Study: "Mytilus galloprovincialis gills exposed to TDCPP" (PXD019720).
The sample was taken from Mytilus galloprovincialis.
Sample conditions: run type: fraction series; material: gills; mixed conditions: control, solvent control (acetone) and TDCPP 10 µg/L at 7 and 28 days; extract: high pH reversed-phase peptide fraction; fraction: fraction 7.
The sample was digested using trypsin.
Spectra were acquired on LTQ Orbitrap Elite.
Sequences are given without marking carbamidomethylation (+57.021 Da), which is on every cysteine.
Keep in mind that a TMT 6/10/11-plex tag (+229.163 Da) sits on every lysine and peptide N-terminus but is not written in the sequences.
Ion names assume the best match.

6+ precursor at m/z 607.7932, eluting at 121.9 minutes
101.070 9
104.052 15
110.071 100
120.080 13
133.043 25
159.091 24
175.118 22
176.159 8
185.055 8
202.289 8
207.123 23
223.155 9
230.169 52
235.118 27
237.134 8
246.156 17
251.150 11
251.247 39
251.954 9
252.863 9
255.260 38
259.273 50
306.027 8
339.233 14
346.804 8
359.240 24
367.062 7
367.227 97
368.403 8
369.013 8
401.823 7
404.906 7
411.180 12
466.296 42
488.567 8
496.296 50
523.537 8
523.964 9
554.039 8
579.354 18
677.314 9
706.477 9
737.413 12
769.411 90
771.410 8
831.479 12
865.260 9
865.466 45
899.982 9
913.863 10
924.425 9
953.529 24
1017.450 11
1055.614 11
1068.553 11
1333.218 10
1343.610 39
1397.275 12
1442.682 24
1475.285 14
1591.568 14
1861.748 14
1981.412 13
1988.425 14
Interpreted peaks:
175.118: y_1 +R
246.156: y_2 +A
359.240: y_3 +I
496.296: y_4 +H
769.411: y_6 +CL
953.529: y_8 +AI
1068.553: y_9 +D
1343.610: y_11 +DC
1442.682: y_12 +V
367.227: b_1 +H
466.296: b_2 +V
737.413: b_5 +VDG
865.466: b_6 +Q
339.233: a_1
207.123: PH-CO internal
223.155: LH-CO internal
235.118: PH internal
237.134: HV internal
251.150: LH internal
411.180: CLH internal
101.070: Imm-Q
104.052: Imm-M
110.071: Imm-H
133.043: Imm-C(cam)
159.091: Imm-W
230.169: tag ion
Proposed sequence: HVVDGQPHAWSMICSQHVDCDAICLHIAR - 0.90
Mods: only the fixed ones
Calculated mass: 3640.7111 Da
Backbone bonds with an ion: 13 of 28
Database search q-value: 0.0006